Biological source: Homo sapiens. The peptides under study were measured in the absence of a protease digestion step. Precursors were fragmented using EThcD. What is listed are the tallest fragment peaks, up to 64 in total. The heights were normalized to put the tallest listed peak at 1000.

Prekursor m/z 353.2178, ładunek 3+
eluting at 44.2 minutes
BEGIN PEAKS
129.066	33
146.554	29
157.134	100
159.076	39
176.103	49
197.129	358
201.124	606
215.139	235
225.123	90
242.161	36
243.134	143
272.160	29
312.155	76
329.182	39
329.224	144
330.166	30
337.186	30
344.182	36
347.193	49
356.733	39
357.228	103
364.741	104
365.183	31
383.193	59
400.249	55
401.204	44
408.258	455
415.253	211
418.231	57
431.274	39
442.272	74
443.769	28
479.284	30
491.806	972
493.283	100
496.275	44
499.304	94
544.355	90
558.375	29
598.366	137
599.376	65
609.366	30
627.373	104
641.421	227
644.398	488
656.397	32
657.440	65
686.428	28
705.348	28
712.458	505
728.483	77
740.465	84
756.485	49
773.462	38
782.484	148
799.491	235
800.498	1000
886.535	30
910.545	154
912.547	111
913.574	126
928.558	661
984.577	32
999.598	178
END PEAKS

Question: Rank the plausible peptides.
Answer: EISALIRQK
Confidence in the match: 99%
Lower-ranked matches: none

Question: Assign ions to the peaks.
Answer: 159.076: int SA; 201.124: int IS; 215.139: a2; 225.123: b2-H2O; 243.134: b2; 272.160: int ISA; 312.155: b3-H2O; 329.224: y5^2; 330.166: b3; 347.193: c3; 356.733: z6^2; 364.741: y6^2; 383.193: b4-H2O; 400.249: z7^2; 401.204: b4; 408.258: y7^2; 415.253: z3; 418.231: c4; 431.274: y3; 496.275: b5-H2O; 544.355: y4; 599.376: a6; 609.366: b6-H2O; 627.373: b6; 641.421: z5; 644.398: c6; 657.440: y5; 712.458: z6; 728.483: y6; 799.491: z7; 800.498: c7; 928.558: c8

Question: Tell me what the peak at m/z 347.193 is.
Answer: m/z 347.193 represents c3, namely the first 3 residues (EIS), charge 1+.